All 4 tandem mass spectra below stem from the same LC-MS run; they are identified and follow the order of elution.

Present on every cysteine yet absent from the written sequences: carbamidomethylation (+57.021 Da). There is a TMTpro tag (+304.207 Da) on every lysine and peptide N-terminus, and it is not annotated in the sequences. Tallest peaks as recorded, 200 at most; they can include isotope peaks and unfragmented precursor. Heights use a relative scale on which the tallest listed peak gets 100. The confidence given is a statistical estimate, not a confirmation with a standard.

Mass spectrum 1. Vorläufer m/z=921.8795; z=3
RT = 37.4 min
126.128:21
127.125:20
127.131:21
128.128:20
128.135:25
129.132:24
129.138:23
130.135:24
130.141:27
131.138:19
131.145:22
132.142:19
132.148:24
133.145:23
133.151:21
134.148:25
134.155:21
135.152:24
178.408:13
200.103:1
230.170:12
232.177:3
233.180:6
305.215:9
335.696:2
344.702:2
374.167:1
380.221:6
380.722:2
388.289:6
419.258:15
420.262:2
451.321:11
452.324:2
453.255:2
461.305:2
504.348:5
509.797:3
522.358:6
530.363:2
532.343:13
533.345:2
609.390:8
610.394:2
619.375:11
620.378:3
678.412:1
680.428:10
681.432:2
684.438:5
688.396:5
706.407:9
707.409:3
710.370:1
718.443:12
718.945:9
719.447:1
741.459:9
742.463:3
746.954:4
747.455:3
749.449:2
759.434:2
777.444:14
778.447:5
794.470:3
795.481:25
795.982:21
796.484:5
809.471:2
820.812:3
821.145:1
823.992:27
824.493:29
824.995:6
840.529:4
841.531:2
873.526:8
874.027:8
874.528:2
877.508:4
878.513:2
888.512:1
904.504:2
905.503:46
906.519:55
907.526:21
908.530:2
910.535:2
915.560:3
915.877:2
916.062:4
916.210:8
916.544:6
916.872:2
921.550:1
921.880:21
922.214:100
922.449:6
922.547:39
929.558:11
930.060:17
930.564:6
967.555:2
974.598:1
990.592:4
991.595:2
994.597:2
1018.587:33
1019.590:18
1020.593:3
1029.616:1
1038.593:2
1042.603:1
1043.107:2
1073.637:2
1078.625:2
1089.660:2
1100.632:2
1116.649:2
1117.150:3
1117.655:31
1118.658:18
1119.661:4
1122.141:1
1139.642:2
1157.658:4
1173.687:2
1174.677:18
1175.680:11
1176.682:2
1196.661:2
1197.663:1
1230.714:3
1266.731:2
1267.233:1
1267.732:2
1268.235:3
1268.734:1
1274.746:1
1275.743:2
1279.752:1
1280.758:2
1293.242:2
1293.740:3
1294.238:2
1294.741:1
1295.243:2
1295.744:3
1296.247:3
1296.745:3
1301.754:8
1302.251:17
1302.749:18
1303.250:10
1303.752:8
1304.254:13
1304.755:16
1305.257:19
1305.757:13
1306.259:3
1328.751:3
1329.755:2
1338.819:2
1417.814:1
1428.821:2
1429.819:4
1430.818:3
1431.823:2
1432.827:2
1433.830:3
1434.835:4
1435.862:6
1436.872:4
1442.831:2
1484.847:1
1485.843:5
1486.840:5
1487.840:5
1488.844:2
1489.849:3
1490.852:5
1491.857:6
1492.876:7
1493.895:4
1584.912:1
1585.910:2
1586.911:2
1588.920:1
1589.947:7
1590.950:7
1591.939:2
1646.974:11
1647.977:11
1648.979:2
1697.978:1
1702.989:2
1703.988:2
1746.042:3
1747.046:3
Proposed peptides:
1) NISSAQIVGPGPKPEASAK	99%
Peak assignments:
ion	m/z
tag reporter	126.128
tag reporter	127.125
tag reporter	127.131
tag reporter	128.128
tag reporter	128.135
tag reporter	129.132
tag reporter	129.138
tag reporter	130.135
tag reporter	130.141
tag reporter	131.138
tag reporter	131.145
tag reporter	132.142
tag reporter	132.148
tag reporter	133.145
tag reporter	133.151
tag reporter	134.148
tag reporter	134.155
tag reporter	135.152
internal AQ	200.103
intact tag	305.215
internal SSAQ	374.167
b1	419.258
b1 isotope	420.262
y1	451.321
y1 isotope	452.324
a2	504.348
y2	522.358
internal PK	530.363
b2	532.343
b2 isotope	533.345
y3	609.390
y3 isotope	610.394
b3	619.375
b3 isotope	620.378
a4	678.412
y4	680.428
y4 isotope	681.432
internal PGPK	684.438
b4-H2O	688.396
b4	706.407
b4 isotope	707.409
y8²⁺	718.443
y8²⁺ isotope	718.945
y8²⁺ 2nd isotope	719.447
y9²⁺	746.954
y9²⁺ isotope	747.455
a5	749.449
b5-H2O	759.434
b5	777.444
b5 isotope	778.447
y10²⁺	795.481
y10²⁺ isotope	795.982
y10²⁺ 2nd isotope	796.484
y5	809.471
y11²⁺	823.992
y11²⁺ isotope	824.493
y11²⁺ 2nd isotope	824.995
y12²⁺	873.526
y12²⁺ isotope	874.027
y12²⁺ 2nd isotope	874.528
a6	877.508
a6 isotope	878.513
y6-H2O	888.512
b6	905.503
y6	906.519
y6 isotope	907.526
y6 2nd isotope	908.530
internal PGPKPE	910.535
parent-H2O³⁺	915.877
parent-NH3³⁺	916.210
parent-NH3³⁺ isotope	916.544
parent-NH3³⁺ 2nd isotope	916.872
parent³⁺	921.880
b13²⁺	929.558
y13²⁺	930.060
y13²⁺ isotope	930.564
a7	990.592
a7 isotope	991.595
b7	1018.587
b7 isotope	1019.590
b7 2nd isotope	1020.593
y15²⁺	1029.616
b15²⁺	1042.603
b15²⁺ isotope	1043.107
a8	1089.660
b8-NH3	1100.632
y17²⁺	1116.649
y17²⁺ isotope	1117.150
b8	1117.655
b8 isotope	1118.658
b8 2nd isotope	1119.661
b9-NH3	1157.658
b9	1174.677
b9 isotope	1175.680
b9 2nd isotope	1176.682
b11	1328.751
b11 isotope	1329.755
y7	1338.819
y10	1589.947
y10 isotope	1590.950
y11	1646.974
y11 isotope	1647.977
y11 2nd isotope	1648.979
y12	1746.042
y12 isotope	1747.046

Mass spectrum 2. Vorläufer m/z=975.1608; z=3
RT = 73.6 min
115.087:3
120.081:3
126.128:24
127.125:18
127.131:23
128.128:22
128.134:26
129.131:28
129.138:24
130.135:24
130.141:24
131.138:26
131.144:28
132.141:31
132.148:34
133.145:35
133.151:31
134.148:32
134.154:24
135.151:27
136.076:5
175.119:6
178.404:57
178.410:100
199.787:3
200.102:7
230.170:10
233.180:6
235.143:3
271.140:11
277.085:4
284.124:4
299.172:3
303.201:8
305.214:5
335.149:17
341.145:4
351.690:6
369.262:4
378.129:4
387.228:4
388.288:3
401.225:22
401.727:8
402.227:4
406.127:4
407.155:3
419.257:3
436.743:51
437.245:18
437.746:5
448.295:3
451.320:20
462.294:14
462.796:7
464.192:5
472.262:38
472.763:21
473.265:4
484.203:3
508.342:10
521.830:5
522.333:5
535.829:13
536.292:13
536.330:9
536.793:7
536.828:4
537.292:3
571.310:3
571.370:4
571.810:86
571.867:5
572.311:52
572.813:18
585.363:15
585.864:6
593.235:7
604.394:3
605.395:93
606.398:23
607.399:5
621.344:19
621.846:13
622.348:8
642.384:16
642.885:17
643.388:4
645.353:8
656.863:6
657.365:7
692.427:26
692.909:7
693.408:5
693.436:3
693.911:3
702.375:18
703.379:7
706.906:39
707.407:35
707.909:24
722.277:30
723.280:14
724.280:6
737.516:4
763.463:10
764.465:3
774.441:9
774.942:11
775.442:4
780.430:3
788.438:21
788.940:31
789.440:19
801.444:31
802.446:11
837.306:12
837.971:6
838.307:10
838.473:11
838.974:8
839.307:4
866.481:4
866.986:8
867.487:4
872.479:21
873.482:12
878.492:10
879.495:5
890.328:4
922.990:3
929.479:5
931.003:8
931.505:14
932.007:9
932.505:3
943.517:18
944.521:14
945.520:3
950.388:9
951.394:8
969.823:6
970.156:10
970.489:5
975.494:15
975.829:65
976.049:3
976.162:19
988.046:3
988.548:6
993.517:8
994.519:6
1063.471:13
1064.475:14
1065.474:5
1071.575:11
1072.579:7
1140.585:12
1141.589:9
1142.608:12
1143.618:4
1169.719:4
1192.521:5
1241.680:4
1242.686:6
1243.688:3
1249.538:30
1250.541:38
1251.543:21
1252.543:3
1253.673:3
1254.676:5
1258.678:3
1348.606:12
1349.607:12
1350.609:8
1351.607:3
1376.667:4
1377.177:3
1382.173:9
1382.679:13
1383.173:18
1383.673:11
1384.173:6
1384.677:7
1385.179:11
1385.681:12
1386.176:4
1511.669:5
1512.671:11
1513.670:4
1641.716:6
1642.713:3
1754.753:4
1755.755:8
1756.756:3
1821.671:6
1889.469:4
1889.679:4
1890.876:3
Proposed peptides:
1) KGEFVNEYVGELIDEEECR	99%
Peak assignments:
ion	m/z
imm F	120.081
tag reporter	126.128
tag reporter	127.125
tag reporter	127.131
tag reporter	128.128
tag reporter	128.134
tag reporter	129.131
tag reporter	129.138
tag reporter	130.135
tag reporter	130.141
tag reporter	131.138
tag reporter	131.144
tag reporter	132.141
tag reporter	132.148
tag reporter	133.145
tag reporter	133.151
tag reporter	134.148
tag reporter	134.154
tag reporter	135.151
imm Y	136.076
y1	175.119
intact tag	305.214
y2	335.149
b1²⁺	369.262
internal NEY	407.155
b3²⁺	462.294
b3²⁺ isotope	462.796
y3	464.192
b4²⁺	535.829
b4²⁺ isotope	536.330
b4²⁺ 2nd isotope	536.828
b5²⁺	585.363
b5²⁺ isotope	585.864
y4	593.235
b6²⁺	642.384
b6²⁺ isotope	642.885
b6²⁺ 2nd isotope	643.388
b7²⁺	706.906
b7²⁺ isotope	707.407
b7²⁺ 2nd isotope	707.909
y5	722.277
y5 isotope	723.280
y5 2nd isotope	724.280
b1	737.516
b8²⁺	788.438
b8²⁺ isotope	788.940
b8²⁺ 2nd isotope	789.440
y6	837.306
b9²⁺	837.971
y6 isotope	838.307
b9²⁺ isotope	838.473
b9²⁺ 2nd isotope	838.974
y6 2nd isotope	839.307
b10²⁺	866.481
b11²⁺	931.003
b11²⁺ isotope	931.505
b11²⁺ 2nd isotope	932.007
b11²⁺ 3rd isotope	932.505
y7	950.388
y7 isotope	951.394
y8	1063.471
y8 isotope	1064.475
y8 2nd isotope	1065.474
b5	1169.719
y9	1192.521
y10	1249.538
y10 isotope	1250.541
y10 2nd isotope	1251.543
y10 3rd isotope	1252.543
y11	1348.606
y11 isotope	1349.607
y11 2nd isotope	1350.609
y11 3rd isotope	1351.607
y12	1511.669
y14	1754.753
y14 isotope	1755.755
y14 2nd isotope	1756.756

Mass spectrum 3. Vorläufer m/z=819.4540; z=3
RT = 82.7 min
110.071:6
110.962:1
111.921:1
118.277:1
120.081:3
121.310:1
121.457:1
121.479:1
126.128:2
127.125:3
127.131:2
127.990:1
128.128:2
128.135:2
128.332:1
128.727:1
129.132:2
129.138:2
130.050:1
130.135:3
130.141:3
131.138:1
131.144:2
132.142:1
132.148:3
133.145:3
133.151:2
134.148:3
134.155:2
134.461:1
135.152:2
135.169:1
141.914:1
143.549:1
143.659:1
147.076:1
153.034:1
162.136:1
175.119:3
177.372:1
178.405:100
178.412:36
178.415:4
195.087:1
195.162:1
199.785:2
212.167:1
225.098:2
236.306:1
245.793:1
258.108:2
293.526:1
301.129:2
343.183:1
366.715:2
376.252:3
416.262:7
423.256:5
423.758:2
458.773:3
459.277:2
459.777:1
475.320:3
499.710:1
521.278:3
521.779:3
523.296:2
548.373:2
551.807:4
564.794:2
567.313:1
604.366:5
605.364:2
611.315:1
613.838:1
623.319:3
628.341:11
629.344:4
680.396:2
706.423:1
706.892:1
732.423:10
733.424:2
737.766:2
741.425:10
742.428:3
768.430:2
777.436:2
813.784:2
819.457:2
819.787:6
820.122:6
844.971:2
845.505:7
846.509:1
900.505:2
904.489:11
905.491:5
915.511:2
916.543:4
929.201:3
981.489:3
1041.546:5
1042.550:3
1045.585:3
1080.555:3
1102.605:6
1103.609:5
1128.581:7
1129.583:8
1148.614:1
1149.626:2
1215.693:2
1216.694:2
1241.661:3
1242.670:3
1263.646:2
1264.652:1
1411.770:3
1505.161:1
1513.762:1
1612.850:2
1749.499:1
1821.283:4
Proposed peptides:
1) AVEQLAEGLLSHYLPDLQR	99%
Peak assignments:
ion	m/z
imm H	110.071
tag reporter	126.128
tag reporter	127.125
tag reporter	127.131
tag reporter	128.128
tag reporter	128.135
tag reporter	129.132
tag reporter	129.138
tag reporter	130.135
tag reporter	130.141
tag reporter	131.138
tag reporter	131.144
tag reporter	132.142
tag reporter	132.148
tag reporter	133.145
tag reporter	133.151
tag reporter	134.148
tag reporter	134.155
tag reporter	135.152
y1	175.119
internal AEG	258.108
b1	376.252
y3	416.262
b2	475.320
y8²⁺	521.278
y8²⁺ isotope	521.779
y9²⁺	564.794
b3	604.366
b3 isotope	605.364
y5-NH3	611.315
y5	628.341
y5 isotope	629.344
b4	732.423
b4 isotope	733.424
y6	741.425
y6 isotope	742.428
b12-NH3²⁺	768.430
parent-NH3³⁺	813.784
parent³⁺	819.457
b5	845.505
b5 isotope	846.509
y7	904.489
y7 isotope	905.491
b6	916.543
y8	1041.546
y8 isotope	1042.550
b7	1045.585
b8	1102.605
b8 isotope	1103.609
y9	1128.581
y9 isotope	1129.583
b9	1215.693
b9 isotope	1216.694
y10	1241.661
y10 isotope	1242.670
y12	1411.770

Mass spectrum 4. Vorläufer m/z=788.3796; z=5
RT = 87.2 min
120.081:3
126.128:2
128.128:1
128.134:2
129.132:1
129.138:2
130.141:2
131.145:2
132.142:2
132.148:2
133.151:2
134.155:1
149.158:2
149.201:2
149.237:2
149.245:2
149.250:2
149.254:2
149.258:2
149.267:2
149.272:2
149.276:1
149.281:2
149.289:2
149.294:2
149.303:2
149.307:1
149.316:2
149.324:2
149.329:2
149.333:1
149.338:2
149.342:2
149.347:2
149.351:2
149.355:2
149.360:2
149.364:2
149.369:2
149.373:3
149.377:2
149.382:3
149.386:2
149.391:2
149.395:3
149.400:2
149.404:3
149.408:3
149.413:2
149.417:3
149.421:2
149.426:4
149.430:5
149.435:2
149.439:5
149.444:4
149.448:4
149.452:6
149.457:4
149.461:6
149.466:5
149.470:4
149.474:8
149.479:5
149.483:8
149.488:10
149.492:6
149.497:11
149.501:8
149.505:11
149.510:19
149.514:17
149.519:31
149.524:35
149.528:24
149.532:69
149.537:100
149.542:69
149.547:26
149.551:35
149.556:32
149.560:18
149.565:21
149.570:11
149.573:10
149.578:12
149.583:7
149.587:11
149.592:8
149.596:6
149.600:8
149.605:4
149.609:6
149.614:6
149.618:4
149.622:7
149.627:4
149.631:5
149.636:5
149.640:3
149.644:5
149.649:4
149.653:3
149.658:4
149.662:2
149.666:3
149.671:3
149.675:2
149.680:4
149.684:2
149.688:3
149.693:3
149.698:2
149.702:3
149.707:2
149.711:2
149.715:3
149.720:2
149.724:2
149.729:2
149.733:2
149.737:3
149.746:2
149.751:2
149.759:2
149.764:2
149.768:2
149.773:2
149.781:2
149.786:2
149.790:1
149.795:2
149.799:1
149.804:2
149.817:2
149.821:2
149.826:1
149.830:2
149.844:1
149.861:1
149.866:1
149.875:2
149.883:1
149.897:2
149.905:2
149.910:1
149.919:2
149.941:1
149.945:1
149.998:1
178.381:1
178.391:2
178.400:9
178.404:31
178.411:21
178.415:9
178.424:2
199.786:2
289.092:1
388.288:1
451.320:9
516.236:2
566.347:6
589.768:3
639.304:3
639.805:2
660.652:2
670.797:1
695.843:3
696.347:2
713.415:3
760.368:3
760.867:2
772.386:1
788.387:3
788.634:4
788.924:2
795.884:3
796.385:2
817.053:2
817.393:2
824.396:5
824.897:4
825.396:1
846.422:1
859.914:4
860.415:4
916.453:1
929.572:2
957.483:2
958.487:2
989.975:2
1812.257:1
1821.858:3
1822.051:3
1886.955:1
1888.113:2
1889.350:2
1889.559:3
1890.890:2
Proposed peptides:
1) DEESHEFVIEAGALM(+15.99)LADNGVCCIDEFDK	90%
Peak assignments:
ion	m/z
imm F	120.081
tag reporter	126.128
tag reporter	128.128
tag reporter	128.134
tag reporter	129.132
tag reporter	129.138
tag reporter	130.141
tag reporter	131.145
tag reporter	132.142
tag reporter	132.148
tag reporter	133.151
tag reporter	134.155
y1	451.320
b6²⁺	516.236
y2	566.347
b7²⁺	589.768
b8²⁺	639.304
b8²⁺ isotope	639.805
b9²⁺	695.843
b9²⁺ isotope	696.347
y3	713.415
b10²⁺	760.368
b10²⁺ isotope	760.867
b11²⁺	795.884
b11²⁺ isotope	796.385
b12²⁺	824.396
b12²⁺ isotope	824.897
b12²⁺ 2nd isotope	825.396
b13²⁺	859.914
b13²⁺ isotope	860.415
b14²⁺	916.453
y5	957.483
y5 isotope	958.487
b15²⁺	989.975

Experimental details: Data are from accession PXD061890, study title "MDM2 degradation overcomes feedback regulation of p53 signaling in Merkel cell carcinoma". Organism(s): Homo sapiens. The proteins had been digested by trypsin. How were the spectra acquired? On Orbitrap Fusion Lumos, using HCD.